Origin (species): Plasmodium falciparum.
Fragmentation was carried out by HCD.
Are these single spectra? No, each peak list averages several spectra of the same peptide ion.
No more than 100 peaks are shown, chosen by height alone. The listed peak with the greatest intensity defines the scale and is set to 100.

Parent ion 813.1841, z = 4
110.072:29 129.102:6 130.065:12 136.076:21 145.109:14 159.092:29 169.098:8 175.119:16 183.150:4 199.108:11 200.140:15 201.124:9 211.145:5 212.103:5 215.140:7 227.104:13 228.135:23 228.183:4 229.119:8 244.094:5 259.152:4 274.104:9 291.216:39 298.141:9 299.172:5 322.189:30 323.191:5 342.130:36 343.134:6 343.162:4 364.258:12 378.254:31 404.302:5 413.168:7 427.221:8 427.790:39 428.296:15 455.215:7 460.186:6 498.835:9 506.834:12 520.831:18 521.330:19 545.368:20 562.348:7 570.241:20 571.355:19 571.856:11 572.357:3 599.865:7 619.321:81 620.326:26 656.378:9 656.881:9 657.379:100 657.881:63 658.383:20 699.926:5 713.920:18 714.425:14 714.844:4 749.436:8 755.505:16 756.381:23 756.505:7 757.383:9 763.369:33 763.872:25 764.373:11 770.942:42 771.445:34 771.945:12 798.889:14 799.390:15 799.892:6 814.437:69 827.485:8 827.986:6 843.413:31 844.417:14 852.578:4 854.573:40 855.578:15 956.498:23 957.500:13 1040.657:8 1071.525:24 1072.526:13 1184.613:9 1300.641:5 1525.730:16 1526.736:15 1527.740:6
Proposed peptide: (itraq4)-QK(itraq4)PLVWTGDLNIAPEDIDLSHPAEFR
Estimated confidence: very high, 99%
Molecular formula: C142[13C]6H229N37[15N]2O43
Intensity explained: 84%
Bonds covered: 20 of 25
Organism: Plasmodium falciparum
Assignments: b9^2+ at 657.379; y5 at 619.321; b9^2+ 13C at 657.881; b11^2+ at 770.942; b5 at 854.573; b5^2+ at 427.790; internal PED at 342.130; b11^2+ 13C at 771.445; y13^2+ at 763.369; y7 at 843.413; b4^2+ at 378.254; y2 at 322.189; imm(W) at 159.092; imm(H) at 110.072; y5 13C at 620.326; y13^2+ 13C at 763.872; y9 at 1071.525; y6 at 756.381; internal LN at 228.135; y8 at 956.498; b9^2+ 13C2 at 658.383; b2 at 545.368; internal PEDID at 570.241; b7^2+ at 571.355; b6^2+ 13C at 521.330; b6^2+ at 520.831; b10^2+ at 713.920; y1 at 175.119; b4 at 755.505; y13 at 1525.730; b5^2+ 13C at 428.296; internal LN-CO at 200.140; b5 13C at 855.578; y13 13C at 1526.736; y14^2+ 13C at 799.390; b10^2+ 13C at 714.425; y14^2+ at 798.889; y7 13C at 844.417; whole tag at 145.109; y9 13C at 1072.526; internal PE at 227.104; y8 13C at 957.500; b11^2+ 13C2 at 771.945; y13^2+ 13C2 at 764.373; b7^2+ 13C at 571.856; internal PE-CO at 199.108; internal LS at 201.124; y6 13C at 757.383; y10 at 1184.613; internal APE at 298.141; internal TGD at 274.104; internal DL at 229.119; internal AP at 169.098; b12^2+ at 827.485; b6 at 1040.657; b8^2+ at 599.865; b7-H2O^2+ at 562.348; internal PEDI at 455.215; internal APED at 413.168; b4 13C at 756.505; b12^2+ 13C at 827.986; y14^2+ 13C2 at 799.892; y13 13C2 at 1527.740; internal WTGD at 460.186; internal PED 13C at 343.134; internal NIA at 299.172; internal PL at 211.145; y2 13C at 323.191; internal PL-CO at 183.150; internal DLN at 343.162; y12^2+ at 714.844; b7^2+ 13C2 at 572.357